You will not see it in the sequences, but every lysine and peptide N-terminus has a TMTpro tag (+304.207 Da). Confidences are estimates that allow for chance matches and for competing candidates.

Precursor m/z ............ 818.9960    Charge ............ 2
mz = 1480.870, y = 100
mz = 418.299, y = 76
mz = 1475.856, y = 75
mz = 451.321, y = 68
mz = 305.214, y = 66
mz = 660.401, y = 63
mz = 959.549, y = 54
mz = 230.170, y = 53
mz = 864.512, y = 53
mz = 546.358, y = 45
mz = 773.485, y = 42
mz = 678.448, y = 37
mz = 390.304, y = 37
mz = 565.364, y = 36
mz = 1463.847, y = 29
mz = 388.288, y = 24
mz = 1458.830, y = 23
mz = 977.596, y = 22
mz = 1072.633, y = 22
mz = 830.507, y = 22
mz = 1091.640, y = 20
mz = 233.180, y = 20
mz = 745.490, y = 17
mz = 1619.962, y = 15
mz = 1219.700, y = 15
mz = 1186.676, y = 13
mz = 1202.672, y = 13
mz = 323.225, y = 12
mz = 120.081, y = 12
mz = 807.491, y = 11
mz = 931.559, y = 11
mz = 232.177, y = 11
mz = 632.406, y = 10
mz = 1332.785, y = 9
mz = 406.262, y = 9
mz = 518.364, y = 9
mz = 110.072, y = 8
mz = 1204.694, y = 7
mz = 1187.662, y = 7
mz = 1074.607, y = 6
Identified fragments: [(451.321, "y1 +K"), (565.364, "y2 +N"), (678.448, "y3 +L"), (807.491, "y4 +E"), (864.512, "y5 +G"), (977.596, "y6 +L"), (1091.640, "y7 +N"), (1219.700, "y8 +Q"), (418.299, "b1 +L"), (546.358, "b2 +Q"), (660.401, "b3 +N"), (773.485, "b4 +L"), (830.507, "b5 +G"), (959.549, "b6 +E"), (1072.633, "b7 +L"), (1186.676, "b8 +N"), (1074.607, "y7-NH3"), (1202.672, "y8-NH3"), (390.304, "a1"), (518.364, "a2"), (632.406, "a3"), (745.490, "a4"), (931.559, "a6"), (305.214, "intact tag")]
Shortlist:
- LQNLGELNK (very strong)
Calculated monoisotopic mass: 1635.9805 Da
Matched intensity: 65%
Bonds covered: 8 of 8
From protein: Sestrin-1 (SESN1, Q9Y6P5)
Protein's organism: Homo sapiens
Precursor neutral mass: 1635.977 Da
Order taken from the database: none

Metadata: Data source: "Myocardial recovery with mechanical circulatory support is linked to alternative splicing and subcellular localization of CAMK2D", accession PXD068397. Source species: Homo sapiens. Enzyme: trypsin. Spectra were acquired on Q Exactive HF-X. The peak lists were processed by MaxQuant, which moves fragments of known charge to their 1+ m/z.